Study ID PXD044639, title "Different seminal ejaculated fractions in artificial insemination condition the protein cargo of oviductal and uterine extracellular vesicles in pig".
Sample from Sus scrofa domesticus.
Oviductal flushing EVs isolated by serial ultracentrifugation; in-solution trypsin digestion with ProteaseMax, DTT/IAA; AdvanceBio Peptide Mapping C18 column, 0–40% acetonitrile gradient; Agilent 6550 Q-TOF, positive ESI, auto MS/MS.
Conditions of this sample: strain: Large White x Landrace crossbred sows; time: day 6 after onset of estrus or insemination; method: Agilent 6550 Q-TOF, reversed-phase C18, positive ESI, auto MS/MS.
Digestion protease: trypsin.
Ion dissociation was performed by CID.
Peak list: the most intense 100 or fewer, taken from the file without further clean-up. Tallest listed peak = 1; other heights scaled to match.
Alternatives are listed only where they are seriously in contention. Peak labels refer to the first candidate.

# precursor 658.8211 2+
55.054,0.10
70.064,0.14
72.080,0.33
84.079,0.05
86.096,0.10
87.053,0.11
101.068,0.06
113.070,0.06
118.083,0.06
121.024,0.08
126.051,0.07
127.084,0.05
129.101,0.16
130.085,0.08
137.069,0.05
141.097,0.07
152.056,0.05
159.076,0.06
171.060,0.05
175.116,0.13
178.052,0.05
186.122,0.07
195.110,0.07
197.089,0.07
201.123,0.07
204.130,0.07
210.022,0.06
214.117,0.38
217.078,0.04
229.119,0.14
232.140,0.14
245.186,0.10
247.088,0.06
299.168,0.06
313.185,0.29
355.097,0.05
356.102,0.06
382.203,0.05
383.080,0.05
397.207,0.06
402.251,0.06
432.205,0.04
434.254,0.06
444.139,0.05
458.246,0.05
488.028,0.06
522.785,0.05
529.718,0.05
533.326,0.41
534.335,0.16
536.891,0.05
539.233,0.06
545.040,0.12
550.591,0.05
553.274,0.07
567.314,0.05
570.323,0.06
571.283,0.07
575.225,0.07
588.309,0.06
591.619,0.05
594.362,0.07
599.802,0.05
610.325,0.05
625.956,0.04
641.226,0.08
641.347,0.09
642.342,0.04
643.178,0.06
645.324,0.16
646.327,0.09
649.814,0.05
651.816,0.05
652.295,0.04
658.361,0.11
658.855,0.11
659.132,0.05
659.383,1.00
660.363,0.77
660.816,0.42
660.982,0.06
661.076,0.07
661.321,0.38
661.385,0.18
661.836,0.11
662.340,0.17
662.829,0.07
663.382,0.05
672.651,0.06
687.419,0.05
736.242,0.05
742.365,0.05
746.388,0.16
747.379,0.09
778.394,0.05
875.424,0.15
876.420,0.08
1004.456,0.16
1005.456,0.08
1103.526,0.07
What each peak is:
214.117  b2
72.080  V immonium
313.185  b3
645.324  y7
1004.456  y10
746.388  y8
875.424  y9
232.140  y2
175.116  y1
646.327  y7 isotope
1005.456  y10 isotope
876.420  y9 isotope
186.122  a2
571.283  b5
1103.526  y11
197.089  b2-NH3
588.309  y6
402.251  y4
649.814  prec-H2O++
Call: VNVEETGGEAVGR
P(correct): 0.99
Mods: none
Precursor mass error: -7.0 ppm
Matched intensity: 24%
Cleavages seen: 9 of 12
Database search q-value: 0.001